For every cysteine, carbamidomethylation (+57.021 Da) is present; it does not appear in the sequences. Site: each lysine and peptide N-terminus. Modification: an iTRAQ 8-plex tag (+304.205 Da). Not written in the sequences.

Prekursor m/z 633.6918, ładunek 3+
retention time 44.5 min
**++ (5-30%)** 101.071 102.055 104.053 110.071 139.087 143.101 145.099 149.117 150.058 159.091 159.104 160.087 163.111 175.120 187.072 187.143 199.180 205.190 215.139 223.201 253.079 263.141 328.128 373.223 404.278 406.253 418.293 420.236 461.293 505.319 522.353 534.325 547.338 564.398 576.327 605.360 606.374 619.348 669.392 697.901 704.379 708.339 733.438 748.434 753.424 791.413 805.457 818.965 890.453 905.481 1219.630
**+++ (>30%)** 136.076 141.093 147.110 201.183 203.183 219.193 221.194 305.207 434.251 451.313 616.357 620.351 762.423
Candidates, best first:
* TVDLGDKGEIIM [confident, 99%]
Monoisotopic mass: 1898.0644 Da
Matched intensity: 28%
Bonds covered: 10 of 11
Source protein: Endoribonuclease-like protein (C7M84_000958, A0A423TV46)
Protein positions: 274-285
Species: Penaeus vannamei
Cleavage: one end was not made by the enzyme
Peak labels: 150.058 is y_1 | 263.141 is y_2 | 406.253 is b_1 | 505.319 is b_2 | 620.351 is b_3 | 733.438 is b_4 | 905.481 is b_6 | 669.392 is b_7++ | 697.901 is b_8++ | 762.423 is b_9++ | 818.965 is b_10++ | 753.424 is b_9-H2O++ | 102.055 is Imm-E | 104.053 is Imm-M

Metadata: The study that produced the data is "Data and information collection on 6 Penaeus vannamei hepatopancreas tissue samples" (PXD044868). The sample originates from Penaeus vannamei. Conditions of this sample: material: hepatopancreas; treatment: white spot syndrome virus infection; time: 12 h post infection. The digestion used trypsin. The measurements were made on Q Exactive HF.